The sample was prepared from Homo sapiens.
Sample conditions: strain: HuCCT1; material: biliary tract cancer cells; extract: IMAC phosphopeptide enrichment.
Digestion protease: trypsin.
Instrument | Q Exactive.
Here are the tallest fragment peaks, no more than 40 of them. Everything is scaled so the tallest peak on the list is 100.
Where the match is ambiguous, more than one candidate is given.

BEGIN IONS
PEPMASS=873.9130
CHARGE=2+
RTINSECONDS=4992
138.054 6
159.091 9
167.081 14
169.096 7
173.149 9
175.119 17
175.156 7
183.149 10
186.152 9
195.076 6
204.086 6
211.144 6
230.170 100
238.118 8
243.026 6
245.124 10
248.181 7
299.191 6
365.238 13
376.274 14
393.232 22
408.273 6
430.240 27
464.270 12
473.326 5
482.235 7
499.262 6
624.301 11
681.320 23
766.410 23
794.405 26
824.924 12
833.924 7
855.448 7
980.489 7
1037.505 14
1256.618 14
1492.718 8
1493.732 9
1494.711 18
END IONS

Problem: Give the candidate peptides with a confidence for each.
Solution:
- (+229.16)-YAC(+57.02)GLWGLS(+79.97)PASR: high, 99%

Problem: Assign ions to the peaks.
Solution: imm. W (159.09) | PA internal (169.10) | y(1) (175.12) | cleaved tag (230.17) | y(2)-17 (245.12) | a(1) (365.24) | b(1) (393.23) | y(4) (430.24) | b(2) (464.27) | y(5)-98 (499.26) | b(3) (624.30) | b(4) (681.32) | a(5) (766.41) | b(5) (794.41) | precursor-98^2 (824.92) | y(8)-98 (855.45) | b(6) (980.49) | b(7) (1037.51) | y(12)-98 (1256.62)